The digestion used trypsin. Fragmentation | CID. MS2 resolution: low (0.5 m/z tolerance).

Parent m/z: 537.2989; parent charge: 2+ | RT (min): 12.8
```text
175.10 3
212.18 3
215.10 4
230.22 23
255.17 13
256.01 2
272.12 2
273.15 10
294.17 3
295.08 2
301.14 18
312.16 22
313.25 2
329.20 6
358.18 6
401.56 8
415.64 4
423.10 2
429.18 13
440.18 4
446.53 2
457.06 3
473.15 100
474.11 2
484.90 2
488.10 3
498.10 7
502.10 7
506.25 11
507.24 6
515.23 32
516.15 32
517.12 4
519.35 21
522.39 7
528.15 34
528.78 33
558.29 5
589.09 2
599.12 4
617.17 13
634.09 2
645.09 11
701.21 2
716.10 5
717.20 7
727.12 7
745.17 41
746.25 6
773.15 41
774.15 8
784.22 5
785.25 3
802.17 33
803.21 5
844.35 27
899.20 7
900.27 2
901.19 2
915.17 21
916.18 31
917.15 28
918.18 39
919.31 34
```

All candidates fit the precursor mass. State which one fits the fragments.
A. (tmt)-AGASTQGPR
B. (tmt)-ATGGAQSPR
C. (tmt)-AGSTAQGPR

Pick A, (tmt)-AGASTQGPR. The counts of b and y ions that match are 16 for A, 8 for B and 13 for C.

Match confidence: secure, 99%
Fragment annotation:
| m/z | ion |
|---|---|
| 773.15 | y8 |
| 745.17 | b6 |
| 528.15 | parent-H2O^2 |
| 802.17 | b7 |
| 516.15 | b4 |
| 301.14 | b1 |
| 617.17 | b5 |
| 429.18 | b3 |
| 645.09 | y6 |
| 273.15 | a1 |
| 774.15 | y8+i |
| 899.20 | b8 |
| 498.10 | b4-H2O |
| 727.12 | b6-H2O |
| 746.25 | b6+i |
| 358.18 | b2 |
| 329.20 | y3 |
| 716.10 | y7 |
| 803.21 | b7+i |
| 784.22 | b7-H2O |
| 599.12 | b5-H2O |
| 517.12 | b4+i |
| 175.10 | y1 |
| 457.06 | y4 |
| 272.12 | y2 |
| 900.27 | b8+i |